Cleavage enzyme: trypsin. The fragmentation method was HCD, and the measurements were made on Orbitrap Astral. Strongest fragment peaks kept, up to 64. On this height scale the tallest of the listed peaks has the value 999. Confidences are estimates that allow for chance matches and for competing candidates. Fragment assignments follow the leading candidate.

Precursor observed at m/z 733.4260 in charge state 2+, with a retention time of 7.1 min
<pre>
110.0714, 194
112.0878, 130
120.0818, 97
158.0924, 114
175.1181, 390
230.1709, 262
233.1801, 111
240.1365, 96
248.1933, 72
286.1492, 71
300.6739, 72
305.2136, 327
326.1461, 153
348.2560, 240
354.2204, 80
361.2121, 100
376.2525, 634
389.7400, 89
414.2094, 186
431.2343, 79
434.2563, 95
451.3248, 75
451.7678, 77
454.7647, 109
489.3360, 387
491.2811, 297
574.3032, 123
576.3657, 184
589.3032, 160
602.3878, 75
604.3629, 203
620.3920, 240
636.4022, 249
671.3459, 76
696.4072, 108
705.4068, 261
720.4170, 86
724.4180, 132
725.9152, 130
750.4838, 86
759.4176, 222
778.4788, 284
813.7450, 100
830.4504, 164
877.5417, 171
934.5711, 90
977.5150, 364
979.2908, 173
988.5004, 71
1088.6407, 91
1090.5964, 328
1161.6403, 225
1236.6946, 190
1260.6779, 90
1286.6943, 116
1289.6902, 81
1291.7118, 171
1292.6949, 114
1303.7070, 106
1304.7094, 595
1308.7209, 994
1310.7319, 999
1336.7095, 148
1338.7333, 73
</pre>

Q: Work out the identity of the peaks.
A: y_1 = 175.1181, y_4 = 431.2343, y_6 = 589.3032, y_8 = 759.4176, y_9 = 830.4504, y_10 = 977.5150, y_11 = 1090.5964, b_1 = 376.2525, b_2 = 489.3360, b_3 = 636.4022, b_5 = 778.4788, b_6 = 877.5417, b_7 = 934.5711, b_11 = 1291.7118, y_1-NH3 = 158.0924, y_2-NH3 = 286.1492, y_4-NH3 = 414.2094, y_7-NH3 = 671.3459, b_9-H2O = 1088.6407, a_1 = 348.2560, a_5 = 750.4838, prec-H2O++ = 724.4180, immonium R-NH3 = 112.0878, immonium F = 120.0818, intact tag = 305.2136

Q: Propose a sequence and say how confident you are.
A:
- (tmtpro)-ALFAAVGTAGQR: 0.99